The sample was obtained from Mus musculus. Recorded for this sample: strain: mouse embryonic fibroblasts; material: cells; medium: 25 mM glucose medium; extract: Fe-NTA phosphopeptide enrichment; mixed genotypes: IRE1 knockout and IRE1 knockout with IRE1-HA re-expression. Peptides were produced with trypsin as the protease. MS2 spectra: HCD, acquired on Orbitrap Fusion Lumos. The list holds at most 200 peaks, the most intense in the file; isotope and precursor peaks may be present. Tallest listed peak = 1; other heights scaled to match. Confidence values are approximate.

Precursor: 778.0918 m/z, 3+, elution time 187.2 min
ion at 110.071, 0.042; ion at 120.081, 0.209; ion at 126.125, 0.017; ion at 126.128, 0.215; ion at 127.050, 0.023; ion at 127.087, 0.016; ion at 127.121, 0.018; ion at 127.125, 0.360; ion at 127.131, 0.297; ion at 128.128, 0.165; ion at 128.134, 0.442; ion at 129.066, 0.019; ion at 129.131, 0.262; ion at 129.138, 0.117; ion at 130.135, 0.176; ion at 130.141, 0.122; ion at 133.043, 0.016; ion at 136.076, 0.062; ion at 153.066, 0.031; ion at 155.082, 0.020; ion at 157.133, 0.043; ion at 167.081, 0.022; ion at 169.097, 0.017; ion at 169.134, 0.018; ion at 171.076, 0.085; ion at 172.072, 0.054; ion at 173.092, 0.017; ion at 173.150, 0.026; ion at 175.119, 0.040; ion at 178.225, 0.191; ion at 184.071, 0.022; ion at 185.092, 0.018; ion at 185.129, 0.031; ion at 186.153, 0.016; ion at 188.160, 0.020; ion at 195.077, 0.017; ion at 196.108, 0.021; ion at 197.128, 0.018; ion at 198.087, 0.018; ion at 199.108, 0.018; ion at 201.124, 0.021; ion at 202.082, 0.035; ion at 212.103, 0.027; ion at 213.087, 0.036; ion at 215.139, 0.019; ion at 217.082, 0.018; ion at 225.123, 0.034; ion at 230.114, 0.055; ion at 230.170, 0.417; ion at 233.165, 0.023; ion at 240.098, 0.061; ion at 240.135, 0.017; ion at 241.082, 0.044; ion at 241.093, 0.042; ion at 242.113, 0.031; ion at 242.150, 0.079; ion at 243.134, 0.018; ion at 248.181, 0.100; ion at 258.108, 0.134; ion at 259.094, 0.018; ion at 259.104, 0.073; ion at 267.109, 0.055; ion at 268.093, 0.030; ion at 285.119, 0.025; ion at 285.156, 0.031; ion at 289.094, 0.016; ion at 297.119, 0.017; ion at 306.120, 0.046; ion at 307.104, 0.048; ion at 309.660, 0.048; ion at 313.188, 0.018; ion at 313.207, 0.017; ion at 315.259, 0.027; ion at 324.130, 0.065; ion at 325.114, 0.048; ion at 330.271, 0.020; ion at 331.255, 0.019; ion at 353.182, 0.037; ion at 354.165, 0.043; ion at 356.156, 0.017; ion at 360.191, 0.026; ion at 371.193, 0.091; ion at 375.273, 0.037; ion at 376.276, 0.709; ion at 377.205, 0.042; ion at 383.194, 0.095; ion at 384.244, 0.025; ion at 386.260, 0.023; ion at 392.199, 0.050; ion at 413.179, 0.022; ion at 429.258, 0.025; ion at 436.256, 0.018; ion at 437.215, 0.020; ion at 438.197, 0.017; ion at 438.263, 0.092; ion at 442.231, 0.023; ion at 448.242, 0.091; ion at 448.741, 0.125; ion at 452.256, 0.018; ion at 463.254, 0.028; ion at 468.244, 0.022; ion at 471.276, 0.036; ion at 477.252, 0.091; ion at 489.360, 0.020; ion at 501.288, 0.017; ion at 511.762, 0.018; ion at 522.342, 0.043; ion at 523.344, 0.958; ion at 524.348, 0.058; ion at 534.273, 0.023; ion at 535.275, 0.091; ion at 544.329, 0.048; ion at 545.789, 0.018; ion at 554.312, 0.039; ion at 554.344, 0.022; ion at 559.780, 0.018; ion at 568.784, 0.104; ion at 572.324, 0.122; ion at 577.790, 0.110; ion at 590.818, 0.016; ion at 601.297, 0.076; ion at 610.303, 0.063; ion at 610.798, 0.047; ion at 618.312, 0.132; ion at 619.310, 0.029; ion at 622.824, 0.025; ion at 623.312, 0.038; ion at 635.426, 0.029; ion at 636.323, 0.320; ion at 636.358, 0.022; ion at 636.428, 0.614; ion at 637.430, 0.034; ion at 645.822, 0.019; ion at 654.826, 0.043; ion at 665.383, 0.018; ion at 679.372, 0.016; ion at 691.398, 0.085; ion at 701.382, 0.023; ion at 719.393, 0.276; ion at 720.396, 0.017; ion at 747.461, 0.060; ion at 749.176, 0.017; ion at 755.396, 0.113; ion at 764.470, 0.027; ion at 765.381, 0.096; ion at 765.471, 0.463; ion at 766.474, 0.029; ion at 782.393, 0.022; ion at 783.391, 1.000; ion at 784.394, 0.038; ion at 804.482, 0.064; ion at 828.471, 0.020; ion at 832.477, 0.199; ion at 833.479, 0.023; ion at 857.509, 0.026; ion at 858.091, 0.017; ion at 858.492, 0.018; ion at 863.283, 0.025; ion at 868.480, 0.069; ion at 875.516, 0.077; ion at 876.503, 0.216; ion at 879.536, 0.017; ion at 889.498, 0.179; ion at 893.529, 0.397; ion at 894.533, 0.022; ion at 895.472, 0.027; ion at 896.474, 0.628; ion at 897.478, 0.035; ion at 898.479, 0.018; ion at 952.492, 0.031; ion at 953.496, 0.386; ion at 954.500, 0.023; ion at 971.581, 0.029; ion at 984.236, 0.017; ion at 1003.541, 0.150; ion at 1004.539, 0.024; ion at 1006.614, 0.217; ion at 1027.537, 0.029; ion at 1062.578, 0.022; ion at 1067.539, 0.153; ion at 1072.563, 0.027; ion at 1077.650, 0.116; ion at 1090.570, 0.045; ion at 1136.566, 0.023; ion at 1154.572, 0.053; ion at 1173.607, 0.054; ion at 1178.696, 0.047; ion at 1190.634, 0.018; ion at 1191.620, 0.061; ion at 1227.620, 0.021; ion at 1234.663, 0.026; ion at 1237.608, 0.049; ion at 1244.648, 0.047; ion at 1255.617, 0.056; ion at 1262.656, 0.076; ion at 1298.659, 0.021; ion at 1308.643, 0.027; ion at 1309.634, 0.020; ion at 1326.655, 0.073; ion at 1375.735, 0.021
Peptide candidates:
* [+229.1629]-M[+15.9949]ASTFIGNSTAIQELFK[+229.1629] (80%)
* [+229.1629]-M[+15.9949]SATFIGNSTAIQELFK[+229.1629] (10%)
* [+229.1629]-MSSTFIGNSTAIQELFK[+229.1629] (5%)
The evidence is split between these peptides.
Ion assignments, taking the likeliest candidate: 376.276 = y1 | 523.344 = y2 | 636.428 = y3 | 765.471 = y4 | 893.529 = y5 | 1006.614 = y6 | 1077.650 = y7 | 1178.696 = y8 | 377.205 = b1 | 448.242 = b2 | 535.275 = b3 | 636.323 = b4 | 783.391 = b5 | 896.474 = b6 | 953.496 = b7 | 1067.539 = b8 | 1154.572 = b9 | 1255.617 = b10 | 1326.655 = b11 | 747.461 = y4-H2O | 875.516 = y5-H2O | 876.503 = y5-NH3 | 438.263 = y5-H2O++ | 384.244 = b2-CH4SO | 471.276 = b3-CH4SO | 572.324 = b4-CH4SO | 618.312 = b4-H2O | 719.393 = b5-CH4SO | 765.381 = b5-H2O | 832.477 = b6-CH4SO | 889.498 = b7-CH4SO | 1003.541 = b8-CH4SO | 1090.570 = b9-CH4SO | 1136.566 = b9-H2O | 1191.620 = b10-CH4SO | 1237.608 = b10-H2O | 1262.656 = b11-CH4SO | 1308.643 = b11-H2O | 1375.735 = b12-CH4SO | 755.396 = a5 | 868.480 = a6 | 1227.620 = a10 | 1298.659 = a11 | 155.082 = int TA-H2O | 157.133 = int AI-CO | 172.072 = int GN | 173.092 = int TA | 184.071 = int NS-H2O | 185.129 = int AI | 202.082 = int NS | 215.139 = int EL-CO | 225.123 = int EL-H2O | 230.114 = int QE-CO | 240.098 = int QE-H2O | 241.093 = int GNS-H2O | 242.150 = int IQ | 243.134 = int EL | 258.108 = int QE | 259.104 = int GNS | 285.156 = int IGN | 313.188 = int AIQ | 353.182 = int IQE-H2O | 371.193 = int IQE | 442.231 = int AIQE | 120.081 = imm(F) | 230.170 = cleaved tag | 126.125 = reporter ion | 126.128 = reporter ion | 127.121 = reporter ion | 127.125 = reporter ion | 127.131 = reporter ion | 128.128 = reporter ion | 128.134 = reporter ion | 129.131 = reporter ion | 129.138 = reporter ion | 130.135 = reporter ion | 130.141 = reporter ion | 524.348 = y2 M+1 | 619.310 = b4-H2O M+1 | 637.430 = y3 M+1 | 720.396 = b5-CH4SO M+1 | 766.474 = y4 M+1 | 784.394 = b5 M+1 | 833.479 = b6-CH4SO M+1 | 894.533 = y5 M+1 | 897.478 = b6 M+1 | 898.479 = b6 M+2 | 954.500 = b7 M+1 | 1004.539 = b8-CH4SO M+1